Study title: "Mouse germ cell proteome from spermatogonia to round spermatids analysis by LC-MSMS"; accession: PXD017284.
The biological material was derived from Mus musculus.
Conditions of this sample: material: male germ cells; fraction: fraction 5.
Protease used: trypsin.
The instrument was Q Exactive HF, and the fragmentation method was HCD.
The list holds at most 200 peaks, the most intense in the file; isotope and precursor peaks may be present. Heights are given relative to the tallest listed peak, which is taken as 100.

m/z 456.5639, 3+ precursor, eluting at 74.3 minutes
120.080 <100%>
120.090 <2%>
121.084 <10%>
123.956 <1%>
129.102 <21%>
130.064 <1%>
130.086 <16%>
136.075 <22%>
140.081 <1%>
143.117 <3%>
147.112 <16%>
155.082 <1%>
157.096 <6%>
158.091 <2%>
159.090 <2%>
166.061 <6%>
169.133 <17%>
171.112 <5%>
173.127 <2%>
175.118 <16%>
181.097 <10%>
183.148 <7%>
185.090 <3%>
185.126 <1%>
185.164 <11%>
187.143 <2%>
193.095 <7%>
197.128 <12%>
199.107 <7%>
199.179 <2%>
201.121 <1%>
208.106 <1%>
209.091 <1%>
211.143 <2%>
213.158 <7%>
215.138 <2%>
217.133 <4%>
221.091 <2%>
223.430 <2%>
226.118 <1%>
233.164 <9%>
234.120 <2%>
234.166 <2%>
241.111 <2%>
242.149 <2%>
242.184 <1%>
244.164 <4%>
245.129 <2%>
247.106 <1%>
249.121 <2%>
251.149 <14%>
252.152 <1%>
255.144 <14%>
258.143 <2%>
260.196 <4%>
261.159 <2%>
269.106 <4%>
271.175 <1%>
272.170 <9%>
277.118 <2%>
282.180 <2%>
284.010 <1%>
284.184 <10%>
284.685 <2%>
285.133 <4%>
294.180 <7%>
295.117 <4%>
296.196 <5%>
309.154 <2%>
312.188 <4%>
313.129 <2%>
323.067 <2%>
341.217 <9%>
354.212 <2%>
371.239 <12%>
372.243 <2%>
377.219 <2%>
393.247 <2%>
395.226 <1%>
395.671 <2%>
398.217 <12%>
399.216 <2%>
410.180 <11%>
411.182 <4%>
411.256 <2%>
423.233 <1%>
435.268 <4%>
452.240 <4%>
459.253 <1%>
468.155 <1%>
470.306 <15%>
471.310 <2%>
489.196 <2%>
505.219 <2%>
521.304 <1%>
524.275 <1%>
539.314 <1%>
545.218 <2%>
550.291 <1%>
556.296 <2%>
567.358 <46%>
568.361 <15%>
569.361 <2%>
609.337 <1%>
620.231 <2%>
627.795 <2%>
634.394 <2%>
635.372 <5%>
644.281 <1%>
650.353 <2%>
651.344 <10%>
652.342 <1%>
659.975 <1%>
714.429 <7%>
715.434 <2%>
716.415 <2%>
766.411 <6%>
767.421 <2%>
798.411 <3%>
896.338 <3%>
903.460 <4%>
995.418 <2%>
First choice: IGYMHMFEVLK
Reliability: 0.99
Modified residues: none
Cleavages seen: 8 of 10
From protein: Neurobeachin like 1 (Nbeal1, E9PYP2)
Observed mass: 1366.670 Da
Order taken from the database: Y3-M4, F7-E8
Explained peaks:
  120.080 Imm-F
  121.084 Imm-F iso1
  129.102 y1-H2O
  130.086 y1-NH3
  136.075 Imm-Y
  143.117 a2
  147.112 y1
  171.112 b2
  242.184 y2-H2O
  260.196 y2
  452.240 y7^2+
  505.219 b8^2+
  545.218 HMFE internal
  627.795 y10^2+
  635.372 y5
  766.411 y6
  767.421 y6 iso1